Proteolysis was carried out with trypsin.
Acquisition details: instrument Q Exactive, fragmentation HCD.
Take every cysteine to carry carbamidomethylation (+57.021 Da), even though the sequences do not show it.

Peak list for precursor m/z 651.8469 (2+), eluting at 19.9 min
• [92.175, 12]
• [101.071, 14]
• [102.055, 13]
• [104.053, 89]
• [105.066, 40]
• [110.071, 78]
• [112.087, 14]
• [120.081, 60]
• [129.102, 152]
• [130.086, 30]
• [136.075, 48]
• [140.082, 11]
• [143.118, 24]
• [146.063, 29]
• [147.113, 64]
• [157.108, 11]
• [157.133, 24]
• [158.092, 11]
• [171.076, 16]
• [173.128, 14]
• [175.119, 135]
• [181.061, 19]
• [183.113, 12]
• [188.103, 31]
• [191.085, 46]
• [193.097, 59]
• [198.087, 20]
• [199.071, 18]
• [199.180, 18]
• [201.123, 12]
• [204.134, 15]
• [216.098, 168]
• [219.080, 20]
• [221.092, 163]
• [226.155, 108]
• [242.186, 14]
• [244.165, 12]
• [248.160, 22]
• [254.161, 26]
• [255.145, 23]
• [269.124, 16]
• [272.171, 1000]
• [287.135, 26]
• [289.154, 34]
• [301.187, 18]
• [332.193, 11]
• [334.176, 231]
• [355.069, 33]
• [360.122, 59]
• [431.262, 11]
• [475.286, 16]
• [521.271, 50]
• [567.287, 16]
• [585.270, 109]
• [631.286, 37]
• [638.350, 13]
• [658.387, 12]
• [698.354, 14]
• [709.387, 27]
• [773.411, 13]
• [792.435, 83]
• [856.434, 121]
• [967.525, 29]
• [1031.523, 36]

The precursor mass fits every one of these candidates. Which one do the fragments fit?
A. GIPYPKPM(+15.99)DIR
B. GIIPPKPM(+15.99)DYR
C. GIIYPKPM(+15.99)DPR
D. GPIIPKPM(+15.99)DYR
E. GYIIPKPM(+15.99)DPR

E; GYIIPKPM(+15.99)DPR.

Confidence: very high
Ions assigned: 272.171 y2 | 334.176 b3 | 221.092 b2 | 175.119 y1 | 856.434 y7 | 585.270 internal PKPM(+15.99)D | 226.155 internal PK | 104.053 Imm-M | 792.435 y7-CH4SO | 360.122 internal PM(+15.99)D | 193.097 a2 | 136.075 Imm-Y | 631.286 y5 | 1031.523 b9 | 967.525 b9-CH4SO | 254.161 y2-H2O | 255.145 y2-NH3 | 567.287 y5-CH4SO | 112.087 Imm-R-NH3 | 158.092 y1-NH3 | 157.108 y1-H2O
Probably mixed in: NTAIEDGGIGQVK (2+), giving 147.113 y1 | 216.098 b2 | 287.135 b3 | 431.262 y4 | 658.387 y7 | 773.411 y8